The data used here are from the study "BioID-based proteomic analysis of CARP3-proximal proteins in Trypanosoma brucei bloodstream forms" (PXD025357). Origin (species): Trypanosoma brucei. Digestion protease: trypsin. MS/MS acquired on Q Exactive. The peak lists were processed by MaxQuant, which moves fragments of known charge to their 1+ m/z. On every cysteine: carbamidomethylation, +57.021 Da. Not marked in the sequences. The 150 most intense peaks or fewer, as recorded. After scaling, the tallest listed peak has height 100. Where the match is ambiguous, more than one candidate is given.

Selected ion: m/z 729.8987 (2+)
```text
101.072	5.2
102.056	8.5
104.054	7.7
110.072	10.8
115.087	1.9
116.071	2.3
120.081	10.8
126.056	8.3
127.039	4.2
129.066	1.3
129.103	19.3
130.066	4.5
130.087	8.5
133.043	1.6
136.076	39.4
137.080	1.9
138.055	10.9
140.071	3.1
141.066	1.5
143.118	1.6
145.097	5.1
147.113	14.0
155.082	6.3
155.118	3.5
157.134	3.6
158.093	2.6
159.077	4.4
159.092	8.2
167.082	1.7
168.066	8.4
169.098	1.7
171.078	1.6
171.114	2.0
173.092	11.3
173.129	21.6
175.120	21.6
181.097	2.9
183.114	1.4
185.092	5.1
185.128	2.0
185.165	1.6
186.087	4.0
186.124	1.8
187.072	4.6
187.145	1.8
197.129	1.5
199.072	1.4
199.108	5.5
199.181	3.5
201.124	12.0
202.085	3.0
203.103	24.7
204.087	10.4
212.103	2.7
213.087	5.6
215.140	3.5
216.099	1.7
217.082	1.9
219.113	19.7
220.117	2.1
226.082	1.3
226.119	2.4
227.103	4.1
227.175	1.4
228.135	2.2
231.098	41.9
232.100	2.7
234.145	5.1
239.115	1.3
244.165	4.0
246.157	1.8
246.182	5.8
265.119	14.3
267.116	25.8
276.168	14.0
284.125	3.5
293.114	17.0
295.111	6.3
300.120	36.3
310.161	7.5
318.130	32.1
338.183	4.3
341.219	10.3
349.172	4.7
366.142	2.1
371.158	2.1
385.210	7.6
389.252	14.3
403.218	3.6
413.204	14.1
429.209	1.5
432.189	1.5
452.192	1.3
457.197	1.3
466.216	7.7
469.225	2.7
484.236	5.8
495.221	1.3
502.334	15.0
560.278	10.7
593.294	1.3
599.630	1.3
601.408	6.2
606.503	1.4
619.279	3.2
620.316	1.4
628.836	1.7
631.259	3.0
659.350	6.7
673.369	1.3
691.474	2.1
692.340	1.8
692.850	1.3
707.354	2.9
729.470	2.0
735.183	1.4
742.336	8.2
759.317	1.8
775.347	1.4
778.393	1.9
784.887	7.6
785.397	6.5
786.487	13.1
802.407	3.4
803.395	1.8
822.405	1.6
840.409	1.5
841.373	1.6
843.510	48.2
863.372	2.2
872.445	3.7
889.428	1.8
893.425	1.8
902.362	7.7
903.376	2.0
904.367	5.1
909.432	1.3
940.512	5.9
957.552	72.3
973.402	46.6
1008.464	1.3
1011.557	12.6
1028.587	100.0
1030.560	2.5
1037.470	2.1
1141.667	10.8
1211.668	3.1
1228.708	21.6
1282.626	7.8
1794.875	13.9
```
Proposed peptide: TESIANGGQVLLTR
Conf.: 0.99
PTMs: none
Formula: C61H107N19O22
Mass error: -0.7 ppm
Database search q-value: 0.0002
Observed mass: 1457.783 Da
Ion assignments: 101.072 [immonium Q]; 102.056 [immonium E]; 157.134 [IA-CO internal]; 158.093 [y1-NH3]; 173.129 [SI-CO internal]; 175.120 [y1]; 183.114 [SI-H2O internal]; 185.128 [IA internal]; 186.087 [AN internal]; 187.145 [LT-CO internal]; 197.129 [LT-H2O internal]; 199.072 [ES-H2O internal]; 199.181 [LL-CO internal]; 201.124 [SI internal]; 203.103 [a2]; 213.087 [b2-H2O]; 215.140 [LT internal]; 217.082 [ES internal]; 227.175 [LL internal]; 228.135 [QV internal]; 231.098 [b2]; 232.100 [b2+i]; 276.168 [y2]; 300.120 [b3-H2O]; 318.130 [b3]; 341.219 [QVL internal]; 389.252 [y3]; 413.204 [b4-H2O]; 484.236 [b5-H2O]; 502.334 [y4]; 601.408 [y5]; 786.487 [y7]; 841.373 [b9-NH3]; 843.510 [y8]; 957.552 [y9]; 1011.557 [y10-NH3]; 1028.587 [y10]; 1141.667 [y11]; 1211.668 [y12-NH3]; 1228.708 [y12]